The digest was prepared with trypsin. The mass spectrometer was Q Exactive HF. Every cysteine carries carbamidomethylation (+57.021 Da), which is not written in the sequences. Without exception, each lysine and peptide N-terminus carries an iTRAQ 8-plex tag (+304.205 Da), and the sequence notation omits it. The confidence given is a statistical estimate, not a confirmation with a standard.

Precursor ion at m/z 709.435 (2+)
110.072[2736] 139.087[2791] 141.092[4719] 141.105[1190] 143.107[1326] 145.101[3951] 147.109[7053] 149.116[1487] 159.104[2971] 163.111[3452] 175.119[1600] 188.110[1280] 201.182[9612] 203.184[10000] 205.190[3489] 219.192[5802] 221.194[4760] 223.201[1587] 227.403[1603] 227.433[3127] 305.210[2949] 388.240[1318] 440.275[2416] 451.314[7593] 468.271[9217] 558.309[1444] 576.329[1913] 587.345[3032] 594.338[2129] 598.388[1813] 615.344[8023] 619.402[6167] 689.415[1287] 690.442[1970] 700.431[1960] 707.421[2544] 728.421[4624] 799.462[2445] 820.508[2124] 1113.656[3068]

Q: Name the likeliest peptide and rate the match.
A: YFIAPAK
Probability: 90%

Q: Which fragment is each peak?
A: {"tag ion": 305.210, "a1": 440.275, "y1": 451.314, "b1": 468.271, "a2": 587.345, "b2": 615.344, "y3": 619.402, "y4": 690.442, "p-18^2+": 700.431, "b3": 728.421, "b4": 799.462}

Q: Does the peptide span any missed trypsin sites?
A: The peptide contains none.

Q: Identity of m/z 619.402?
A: The peak at m/z 619.402 is assigned to y3, which represents the last 3 residues (PAK), charge 1+.

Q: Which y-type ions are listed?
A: y1, y3 and y4.